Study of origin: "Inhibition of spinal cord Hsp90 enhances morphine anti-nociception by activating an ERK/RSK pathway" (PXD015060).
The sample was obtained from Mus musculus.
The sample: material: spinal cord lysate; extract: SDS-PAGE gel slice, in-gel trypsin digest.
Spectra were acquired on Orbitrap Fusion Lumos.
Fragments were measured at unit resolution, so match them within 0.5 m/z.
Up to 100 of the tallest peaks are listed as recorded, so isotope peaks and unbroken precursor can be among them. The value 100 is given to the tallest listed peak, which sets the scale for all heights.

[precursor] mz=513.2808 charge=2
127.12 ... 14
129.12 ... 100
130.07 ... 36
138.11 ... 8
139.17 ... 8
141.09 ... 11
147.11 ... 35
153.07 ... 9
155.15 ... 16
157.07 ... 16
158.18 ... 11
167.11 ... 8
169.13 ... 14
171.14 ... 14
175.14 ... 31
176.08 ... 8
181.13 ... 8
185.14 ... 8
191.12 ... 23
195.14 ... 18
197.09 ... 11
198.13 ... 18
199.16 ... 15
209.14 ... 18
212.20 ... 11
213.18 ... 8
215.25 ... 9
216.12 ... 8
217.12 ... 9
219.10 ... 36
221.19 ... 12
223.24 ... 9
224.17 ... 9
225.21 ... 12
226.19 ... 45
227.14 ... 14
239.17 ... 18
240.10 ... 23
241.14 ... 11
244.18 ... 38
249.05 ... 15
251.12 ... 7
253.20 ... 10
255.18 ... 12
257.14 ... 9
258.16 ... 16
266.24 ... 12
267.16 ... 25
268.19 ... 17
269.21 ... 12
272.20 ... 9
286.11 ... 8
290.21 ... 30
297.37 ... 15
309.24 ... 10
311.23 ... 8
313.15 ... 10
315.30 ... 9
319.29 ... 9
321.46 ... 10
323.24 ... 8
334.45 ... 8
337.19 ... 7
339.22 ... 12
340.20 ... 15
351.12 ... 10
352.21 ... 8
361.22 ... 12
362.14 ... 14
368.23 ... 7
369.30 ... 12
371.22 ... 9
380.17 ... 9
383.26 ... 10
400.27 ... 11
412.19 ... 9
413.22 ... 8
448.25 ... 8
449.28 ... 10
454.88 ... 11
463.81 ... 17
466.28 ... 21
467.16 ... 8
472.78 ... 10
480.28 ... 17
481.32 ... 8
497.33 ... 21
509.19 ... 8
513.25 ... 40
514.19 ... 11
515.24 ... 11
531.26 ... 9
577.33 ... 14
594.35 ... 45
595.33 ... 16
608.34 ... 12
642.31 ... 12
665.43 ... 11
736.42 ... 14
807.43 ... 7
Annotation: 129.12 y1-H2O; 147.11 y1; 191.12 a2; 219.10 b2; 272.20 b3-H2O; 290.21 b3; 361.22 b4; 383.26 y3-NH3; 400.27 y3; 480.28 y4-NH3; 497.33 y4; 594.35 y5; 595.33 y5 isotope; 608.34 b7-H2O; 665.43 y6; 736.42 y7; 807.43 y8
Match: M(+15.99)AAAAPPPRK
Confidence: very strong
Could also be: nothing close
Explained intensity: 27%; Backbone bonds with an ion: 7 of 9; Protein: Periaxin (Prx, O55103); Position in protein: 207-216; Protein's organism: Mus musculus; Observed mass: 1024.547 Da